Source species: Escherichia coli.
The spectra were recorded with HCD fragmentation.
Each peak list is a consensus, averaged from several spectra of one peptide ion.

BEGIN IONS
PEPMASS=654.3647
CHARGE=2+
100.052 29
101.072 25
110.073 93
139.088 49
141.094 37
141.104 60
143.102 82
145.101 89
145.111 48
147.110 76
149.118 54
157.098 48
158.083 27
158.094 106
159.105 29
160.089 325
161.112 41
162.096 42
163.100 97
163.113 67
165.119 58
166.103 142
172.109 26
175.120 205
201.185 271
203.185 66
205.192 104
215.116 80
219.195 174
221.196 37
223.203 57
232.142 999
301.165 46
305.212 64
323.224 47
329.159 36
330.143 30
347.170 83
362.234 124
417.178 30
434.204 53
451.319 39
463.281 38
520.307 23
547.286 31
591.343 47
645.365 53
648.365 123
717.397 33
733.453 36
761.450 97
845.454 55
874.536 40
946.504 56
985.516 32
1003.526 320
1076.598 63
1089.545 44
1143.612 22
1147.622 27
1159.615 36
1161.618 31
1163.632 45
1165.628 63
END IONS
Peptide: (itraq8)-GTGAGIISN(deam)GR
Assignment confidence: near certain
Runners-up: none in contention
Elemental formula: C47[13C]7H94N17[15N]O19
Monoisotopic mass: 1306.7148 Da
Cleavages seen: 10 of 10
Protein: DNA-binding transcriptional dual regulator NagC (nagC, P0AF20)
Residues the ladder does not order: none
What each peak is: 158.09 (y1-NH3); 175.12 (y1); 215.12 (y2-NH3); 232.14 (y2); 305.21 (tag ion); 329.16 (y3-H2O); 330.14 (y3-NH3); 347.17 (y3); 362.23 (b1); 417.18 (y4-NH3); 434.20 (y4); 463.28 (b2); 520.31 (b3); 547.29 (y5); 591.34 (b4); 645.37 (precursor-H2O++); 648.37 (b5); 717.40 (y7); 733.45 (a6); 761.45 (b6); 845.45 (y9); 874.54 (b7); 946.50 (y10); 1076.60 (b9)